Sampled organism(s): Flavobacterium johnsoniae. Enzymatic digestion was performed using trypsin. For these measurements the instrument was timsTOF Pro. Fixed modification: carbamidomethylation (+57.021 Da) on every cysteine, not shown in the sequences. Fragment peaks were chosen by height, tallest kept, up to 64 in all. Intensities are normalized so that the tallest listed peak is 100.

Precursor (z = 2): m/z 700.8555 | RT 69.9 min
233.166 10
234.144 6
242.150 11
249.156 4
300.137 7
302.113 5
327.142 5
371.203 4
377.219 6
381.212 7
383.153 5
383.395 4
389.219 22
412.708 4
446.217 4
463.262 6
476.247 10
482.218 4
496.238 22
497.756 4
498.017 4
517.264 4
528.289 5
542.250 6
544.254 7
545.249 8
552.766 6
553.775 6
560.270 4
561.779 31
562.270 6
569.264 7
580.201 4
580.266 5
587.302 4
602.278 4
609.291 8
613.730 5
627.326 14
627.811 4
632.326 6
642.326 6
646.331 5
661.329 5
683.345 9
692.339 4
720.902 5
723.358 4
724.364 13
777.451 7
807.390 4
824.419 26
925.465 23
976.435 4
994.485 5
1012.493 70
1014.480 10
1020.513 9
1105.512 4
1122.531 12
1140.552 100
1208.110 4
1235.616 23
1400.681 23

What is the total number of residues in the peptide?
12 residues in total.

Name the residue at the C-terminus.
Residue: lysine (K).

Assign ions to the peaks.
1140.552 → y10
1012.493 → y9
561.779 → y10-H2O²⁺
824.419 → y7
1235.616 → y11-H2O
925.465 → y8
389.219 → b3
496.238 → y4
627.326 → y11²⁺
1122.531 → y10-H2O
242.150 → internal-LQ
233.166 → a2
476.247 → b4
1020.513 → b9
381.212 → y3
234.144 → y2
562.270 → y10-NH3²⁺
994.485 → y9-H2O
661.329 → b6-NH3
497.756 → y9-H2O²⁺
807.390 → y7-NH3
371.203 → b3-H2O
692.339 → parent-NH3²⁺
412.708 → y7²⁺
560.270 → b5-NH3
723.358 → y6

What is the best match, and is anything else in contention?
  FLQSTTNLDFSK (99%)

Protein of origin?
Iron complex outermembrane recepter protein (SAMN05444388_101451, A0A1M5GK54), residues 462 to 473; number of other genes with the same peptide: 1.

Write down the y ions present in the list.
y2, y3, y4, y6, y7, y8, y9, y10 and y11.

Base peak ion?
The identity of the m/z 1140.552 peak is y10: the last 10 residues (QSTTNLDFSK), charge 1+.

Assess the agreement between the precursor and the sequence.
Theoretical m/z 700.8564; mass error -1.4 ppm.